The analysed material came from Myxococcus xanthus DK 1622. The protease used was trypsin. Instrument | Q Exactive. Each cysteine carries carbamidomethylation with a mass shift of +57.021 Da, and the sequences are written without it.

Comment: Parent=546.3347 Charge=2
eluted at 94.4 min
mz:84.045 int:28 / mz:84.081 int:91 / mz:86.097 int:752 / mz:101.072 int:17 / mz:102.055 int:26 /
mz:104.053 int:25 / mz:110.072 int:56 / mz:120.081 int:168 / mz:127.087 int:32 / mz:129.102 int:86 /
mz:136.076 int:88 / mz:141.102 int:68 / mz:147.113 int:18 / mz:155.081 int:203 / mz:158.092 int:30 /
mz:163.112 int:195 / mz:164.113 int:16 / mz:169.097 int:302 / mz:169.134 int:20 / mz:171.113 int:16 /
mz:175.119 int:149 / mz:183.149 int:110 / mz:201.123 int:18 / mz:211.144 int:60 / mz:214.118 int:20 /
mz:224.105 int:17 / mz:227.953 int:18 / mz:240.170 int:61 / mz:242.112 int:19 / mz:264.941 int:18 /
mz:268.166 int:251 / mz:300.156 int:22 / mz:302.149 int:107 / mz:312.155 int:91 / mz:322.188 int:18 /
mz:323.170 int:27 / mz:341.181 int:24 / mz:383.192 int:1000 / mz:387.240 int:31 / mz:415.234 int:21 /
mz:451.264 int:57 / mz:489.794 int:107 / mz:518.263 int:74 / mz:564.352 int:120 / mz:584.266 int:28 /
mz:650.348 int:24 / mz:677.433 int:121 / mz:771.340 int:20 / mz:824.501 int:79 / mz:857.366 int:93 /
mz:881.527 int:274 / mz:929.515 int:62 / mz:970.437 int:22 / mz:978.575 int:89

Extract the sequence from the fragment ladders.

Converting the precursor at m/z 546.3347 (2+) to neutral mass gives 1090.655 Da.

y-ion series, C-terminus onward, starting at 19.018 (water plus a proton):
y1 175.119: +156.101 = R
y3 451.264: +276.145 = possibly L/I + Y
y4 564.352: +113.088 = L/I
y5 677.433: +113.081 = L/I
y6 824.501: +147.068 = F
y7 881.527: +57.026 = G
y8 978.575: +97.048 = P
The whole peptide (MH+) lies 113.09 above the last y ion, matching L/I

Beginning at a proton (1.007), read the b ions from the N-terminus:
b2 211.144: +210.137 = possibly L/I + P
b3 268.166: +57.022 = G
b4 415.234: +147.068 = F

Sequence with mass gaps: LPGFLL{276.145}R. L = Leu or Ile.

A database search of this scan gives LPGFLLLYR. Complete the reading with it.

276.145 = LY (calculated 276.147)
Whole peptide: calculated 1090.654 Da, measured 1090.655.

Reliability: 99%
Fragment matches: 86.097 (imm. L/I), 120.081 (imm. F), 127.087 (internal PG-28), 136.076 (imm. Y), 155.081 (internal PG), 158.092 (y1-17), 175.119 (y1), 183.149 (a2), 211.144 (b2), 240.170 (a3), 268.166 (b3), 302.149 (internal PGF), 387.240 (a4), 415.234 (b4), 451.264 (y3), 489.794 (y8^2), 564.352 (y4), 677.433 (y5), 824.501 (y6), 881.527 (y7), 978.575 (y8)